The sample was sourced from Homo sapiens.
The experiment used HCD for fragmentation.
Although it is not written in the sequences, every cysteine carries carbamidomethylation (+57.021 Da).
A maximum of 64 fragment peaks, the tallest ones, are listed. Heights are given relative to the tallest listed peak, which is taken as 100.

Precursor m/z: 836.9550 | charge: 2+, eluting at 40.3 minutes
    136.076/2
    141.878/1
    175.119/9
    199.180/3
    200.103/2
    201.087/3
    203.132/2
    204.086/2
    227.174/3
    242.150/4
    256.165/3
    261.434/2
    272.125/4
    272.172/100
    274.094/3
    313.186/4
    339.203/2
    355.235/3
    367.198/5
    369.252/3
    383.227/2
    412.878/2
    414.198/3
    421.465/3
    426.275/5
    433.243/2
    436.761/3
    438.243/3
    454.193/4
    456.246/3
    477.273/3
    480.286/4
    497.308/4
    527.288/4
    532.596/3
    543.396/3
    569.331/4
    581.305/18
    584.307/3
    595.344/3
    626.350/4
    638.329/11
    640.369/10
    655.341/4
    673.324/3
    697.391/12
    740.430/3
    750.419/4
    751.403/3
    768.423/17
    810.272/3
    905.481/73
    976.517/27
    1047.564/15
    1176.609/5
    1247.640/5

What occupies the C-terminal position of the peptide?
Arginine, written R.

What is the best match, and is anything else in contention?
LLQAAEAAPGLGPPDPR 99%

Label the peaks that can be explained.
272.17,y2
905.48,y9
976.52,y10
581.31,y5
768.42,b8
1047.56,y11
697.39,b7
638.33,y6
175.12,y1
1247.64,y13
426.28,b4
1176.61,y12
313.19,internal LQA
272.13,internal AAE
750.42,b8-H2O
626.35,b6
497.31,b5
242.15,internal LQ
480.29,b5-NH3
751.40,y7
355.24,b3
201.09,internal AE
227.17,b2
199.18,a2
740.43,a8
339.20,internal APGL
200.10,internal QA